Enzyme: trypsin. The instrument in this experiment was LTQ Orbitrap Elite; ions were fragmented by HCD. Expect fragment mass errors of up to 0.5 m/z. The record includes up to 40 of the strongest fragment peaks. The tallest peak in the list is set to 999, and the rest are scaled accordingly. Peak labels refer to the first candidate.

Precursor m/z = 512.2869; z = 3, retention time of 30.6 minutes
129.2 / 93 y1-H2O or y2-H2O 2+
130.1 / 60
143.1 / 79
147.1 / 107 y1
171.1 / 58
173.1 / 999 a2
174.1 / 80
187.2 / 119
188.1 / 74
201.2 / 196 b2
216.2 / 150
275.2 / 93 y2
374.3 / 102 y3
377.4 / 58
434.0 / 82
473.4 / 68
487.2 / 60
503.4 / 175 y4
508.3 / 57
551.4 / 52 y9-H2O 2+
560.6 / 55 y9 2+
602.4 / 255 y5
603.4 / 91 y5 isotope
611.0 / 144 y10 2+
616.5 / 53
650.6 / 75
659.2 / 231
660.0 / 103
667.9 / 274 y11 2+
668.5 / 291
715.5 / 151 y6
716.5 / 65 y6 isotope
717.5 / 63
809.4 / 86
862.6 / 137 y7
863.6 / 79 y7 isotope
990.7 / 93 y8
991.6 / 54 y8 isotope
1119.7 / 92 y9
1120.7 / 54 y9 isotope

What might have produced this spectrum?
TVNTEQFLVEVKK (confidence 0.99)